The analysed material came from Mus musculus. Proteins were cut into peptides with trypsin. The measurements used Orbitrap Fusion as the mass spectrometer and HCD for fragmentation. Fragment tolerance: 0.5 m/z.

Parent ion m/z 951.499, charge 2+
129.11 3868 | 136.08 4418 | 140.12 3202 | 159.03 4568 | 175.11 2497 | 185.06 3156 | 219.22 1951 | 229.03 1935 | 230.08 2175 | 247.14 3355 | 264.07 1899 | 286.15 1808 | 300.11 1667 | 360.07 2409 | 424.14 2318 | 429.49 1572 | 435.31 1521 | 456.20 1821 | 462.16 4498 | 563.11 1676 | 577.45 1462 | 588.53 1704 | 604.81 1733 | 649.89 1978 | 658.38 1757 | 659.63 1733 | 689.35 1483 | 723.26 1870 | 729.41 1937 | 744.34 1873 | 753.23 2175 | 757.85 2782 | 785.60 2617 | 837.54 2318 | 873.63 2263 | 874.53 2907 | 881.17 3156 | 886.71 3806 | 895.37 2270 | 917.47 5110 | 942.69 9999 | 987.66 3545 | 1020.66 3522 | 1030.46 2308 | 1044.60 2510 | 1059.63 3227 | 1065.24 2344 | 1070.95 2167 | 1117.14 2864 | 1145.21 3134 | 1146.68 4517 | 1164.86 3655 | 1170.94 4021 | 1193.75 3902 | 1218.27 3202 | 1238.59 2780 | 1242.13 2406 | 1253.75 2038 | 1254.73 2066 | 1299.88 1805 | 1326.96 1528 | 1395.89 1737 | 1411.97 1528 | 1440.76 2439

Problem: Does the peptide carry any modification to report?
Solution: No modifications to list.

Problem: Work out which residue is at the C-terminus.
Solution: Residue: arginine (R).

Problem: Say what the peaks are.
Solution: 175.11: y1 +R, 462.16: y4 +GMV, 577.45: y5 +D, 286.15: b2 +ER, 1044.60: b9, 1254.73: b11 +PL, 1440.76: b13 +AD, 744.34: y7-NH3, 456.20: a4, 942.69: precursor-H2O^2

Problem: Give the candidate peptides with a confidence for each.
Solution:
* ERPTSLNVFPLADGMVR (fairly high)

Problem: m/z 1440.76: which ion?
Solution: For m/z 1440.76, the assignment is b13: the first 13 residues (ERPTSLNVFPLAD), charge 1+.